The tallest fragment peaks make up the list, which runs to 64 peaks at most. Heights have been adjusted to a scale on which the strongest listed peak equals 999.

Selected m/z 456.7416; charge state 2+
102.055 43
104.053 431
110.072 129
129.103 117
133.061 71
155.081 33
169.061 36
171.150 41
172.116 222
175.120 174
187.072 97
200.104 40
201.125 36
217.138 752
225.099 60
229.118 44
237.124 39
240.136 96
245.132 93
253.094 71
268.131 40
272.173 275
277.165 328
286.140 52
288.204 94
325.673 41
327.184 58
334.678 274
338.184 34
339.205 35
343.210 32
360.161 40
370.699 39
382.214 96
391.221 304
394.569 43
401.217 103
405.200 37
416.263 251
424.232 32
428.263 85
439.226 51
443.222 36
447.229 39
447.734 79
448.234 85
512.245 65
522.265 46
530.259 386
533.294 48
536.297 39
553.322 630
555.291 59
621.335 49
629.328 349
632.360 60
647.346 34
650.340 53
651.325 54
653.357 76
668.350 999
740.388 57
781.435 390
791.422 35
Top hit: MLDHQLR (high)
Theoretical neutral mass: 911.4647 Da
Precursor error: +4.3 ppm
Cleavages seen: 6 of 6
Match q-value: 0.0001
Observed mass: 911.469 Da
Order not fixed by the main ion series: none
Assigned peaks: 104.053 is M immonium, 110.072 is H immonium, 175.120 is y1, 201.125 is LD-CO internal, 217.138 is a2, 225.099 is DH-CO internal, 229.118 is LD internal, 245.132 is b2, 253.094 is DH internal, 277.165 is y4²⁺, 288.204 is y2, 325.673 is y5-H2O²⁺, 334.678 is y5²⁺, 360.161 is b3, 382.214 is y6-H2O²⁺, 391.221 is y6²⁺, 416.263 is y3, 447.734 is precursor-H2O²⁺, 448.234 is precursor-H2O²⁺ M+1, 536.297 is y4-NH3, 553.322 is y4, 650.340 is y5-H2O, 651.325 is y5-NH3, 668.350 is y5, 781.435 is y6
Apparently also in the isolation window: EGVVEEPR, 2+, precursor 457.73. Ions: 187.072 is b2, 272.173 is y2, 286.140 is b3, 401.217 is y3, 530.259 is y4, 629.328 is y5

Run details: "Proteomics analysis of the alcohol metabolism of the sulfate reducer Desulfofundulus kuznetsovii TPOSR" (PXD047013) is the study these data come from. The sample derives from Desulfofundulus sp. TPOSR. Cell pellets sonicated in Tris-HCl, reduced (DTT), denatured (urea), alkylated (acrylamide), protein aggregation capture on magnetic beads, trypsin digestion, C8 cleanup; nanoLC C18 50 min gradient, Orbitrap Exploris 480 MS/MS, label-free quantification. Sample conditions: strain: TPOSR (DSM 110707); genome: GCF_011393055.1; material: cells; treatment: lactate (20 mM) as electron donor; time: mid-exponential phase. Cleaved with trypsin. Fragmentation was carried out by HCD, with Orbitrap Exploris 480 as the instrument.